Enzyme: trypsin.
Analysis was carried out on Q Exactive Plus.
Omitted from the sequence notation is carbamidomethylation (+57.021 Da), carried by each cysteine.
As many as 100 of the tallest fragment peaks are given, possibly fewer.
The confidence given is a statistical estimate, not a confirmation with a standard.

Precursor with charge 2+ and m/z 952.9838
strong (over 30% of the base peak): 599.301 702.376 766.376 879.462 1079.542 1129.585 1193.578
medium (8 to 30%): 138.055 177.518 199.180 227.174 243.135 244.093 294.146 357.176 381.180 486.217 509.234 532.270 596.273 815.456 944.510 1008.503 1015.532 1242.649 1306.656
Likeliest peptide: LLENELNAELGLSGASM[Oxidation]K
Assignment confidence: 99%
PTMs: oxidation on M17
Molecular formula: C80H137N21O30S
Monoisotopic mass: 1903.9561 Da
Error: -1.6 ppm
Bonds covered: 11 of 17
Observed mass: 1903.953 Da
Cleavage: one end was not made by the enzyme
Assignments:
| m/z | ion |
|---|---|
| 199.180 | a2 |
| 227.174 | b2 |
| 243.135 | int. LE |
| 244.093 | int. EN |
| 294.146 | y2 |
| 357.176 | int. LEN |
| 381.180 | y3 |
| 486.217 | int. LENE |
| 509.234 | y5 |
| 532.270 | y6-CH4SO |
| 596.273 | y6 |
| 599.301 | b5 |
| 702.376 | y8-CH4SO |
| 766.376 | y8 |
| 815.456 | y9-CH4SO |
| 879.462 | y9 |
| 1008.503 | y10 |
| 1079.542 | y11 |
| 1129.585 | y12-CH4SO |
| 1193.578 | y12 |
| 1306.656 | y13 |